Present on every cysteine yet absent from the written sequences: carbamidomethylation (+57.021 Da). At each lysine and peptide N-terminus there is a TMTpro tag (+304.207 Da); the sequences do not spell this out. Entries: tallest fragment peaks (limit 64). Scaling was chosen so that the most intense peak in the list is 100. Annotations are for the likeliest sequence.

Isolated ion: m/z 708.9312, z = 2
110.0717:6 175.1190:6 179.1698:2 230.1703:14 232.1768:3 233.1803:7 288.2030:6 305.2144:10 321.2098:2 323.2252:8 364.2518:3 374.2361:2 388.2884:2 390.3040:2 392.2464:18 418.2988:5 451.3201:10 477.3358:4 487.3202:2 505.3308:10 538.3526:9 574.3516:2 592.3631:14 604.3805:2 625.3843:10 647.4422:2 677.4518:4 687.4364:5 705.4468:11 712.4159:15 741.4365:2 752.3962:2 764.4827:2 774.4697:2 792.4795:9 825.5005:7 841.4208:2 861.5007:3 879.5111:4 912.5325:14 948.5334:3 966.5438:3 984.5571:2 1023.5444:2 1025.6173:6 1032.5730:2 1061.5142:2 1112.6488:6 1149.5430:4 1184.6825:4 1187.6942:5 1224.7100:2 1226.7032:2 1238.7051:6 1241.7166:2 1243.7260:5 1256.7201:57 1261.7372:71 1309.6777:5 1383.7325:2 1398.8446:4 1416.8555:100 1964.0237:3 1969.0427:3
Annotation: {"y1 +K": 451.32, "y2 +S": 538.35, "y3 +S": 625.38, "y4 +S": 712.42, "y5 +L": 825.50, "y6 +S": 912.53, "y7 +I": 1025.62, "b1 +S": 392.25, "b2 +I": 505.33, "b3 +S": 592.36, "b4 +L": 705.45, "b5 +S": 792.48, "b6 +S": 879.51, "b7 +S": 966.54, "b2-H2O": 487.32, "b3-H2O": 574.35, "b4-H2O": 687.44, "b5-H2O": 774.47, "b6-H2O": 861.50, "b7-H2O": 948.53, "a1": 364.25, "a2": 477.34, "a4": 677.45, "a5": 764.48, "parent": 1416.86, "cleaved tag": 305.21}
Plausible peptides: {"SISLSSSK": 0.99}
Elemental formula: C49[13C]14H111N11[15N]4O20; Precursor error: -0.2 ppm; Bond coverage: 7 of 7; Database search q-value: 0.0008; Taxon: Python bivittatus; Order not fixed by the main ion series: none

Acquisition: Organism(s): Python bivittatus. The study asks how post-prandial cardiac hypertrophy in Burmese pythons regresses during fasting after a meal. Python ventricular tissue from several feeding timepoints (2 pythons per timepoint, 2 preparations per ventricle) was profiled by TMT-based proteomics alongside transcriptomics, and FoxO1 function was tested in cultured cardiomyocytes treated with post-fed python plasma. Conditions of this sample: material: heart ventricle tissue; mixed: pooled feeding timepoints (TMT multiplex). The proteins underwent trypsin digestion. Spectrometer: Q Exactive HF-X. Fragment m/z values are singly charged equivalents where a charge could be assigned, and as recorded otherwise.